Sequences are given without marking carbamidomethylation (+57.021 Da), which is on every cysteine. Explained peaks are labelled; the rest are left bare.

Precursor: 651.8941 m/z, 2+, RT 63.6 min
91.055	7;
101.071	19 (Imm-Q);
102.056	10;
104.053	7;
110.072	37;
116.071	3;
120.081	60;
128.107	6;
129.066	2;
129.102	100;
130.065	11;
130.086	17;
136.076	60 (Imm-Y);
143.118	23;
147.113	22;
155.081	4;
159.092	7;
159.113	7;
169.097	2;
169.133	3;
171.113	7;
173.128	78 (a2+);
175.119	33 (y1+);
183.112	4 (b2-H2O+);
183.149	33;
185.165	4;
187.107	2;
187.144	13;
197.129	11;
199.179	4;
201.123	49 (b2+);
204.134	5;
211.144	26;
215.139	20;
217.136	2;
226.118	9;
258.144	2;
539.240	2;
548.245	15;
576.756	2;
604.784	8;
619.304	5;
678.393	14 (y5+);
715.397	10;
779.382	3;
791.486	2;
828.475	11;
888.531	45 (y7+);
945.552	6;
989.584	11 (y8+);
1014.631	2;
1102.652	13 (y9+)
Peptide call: TVITPIYQVIR
Confidence: high, 99%
PTMs: none
Calculated monoisotopic mass: 1301.7707 Da
Error: +2.2 ppm
Bonds covered: 5 of 10
Residues the ladder does not order: T1-V2, P5-I6, Y7-I10

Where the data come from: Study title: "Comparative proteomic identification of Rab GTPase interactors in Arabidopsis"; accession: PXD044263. Sample origin: Arabidopsis thaliana. The peptides result from digestion with trypsin. Measured on Q Exactive.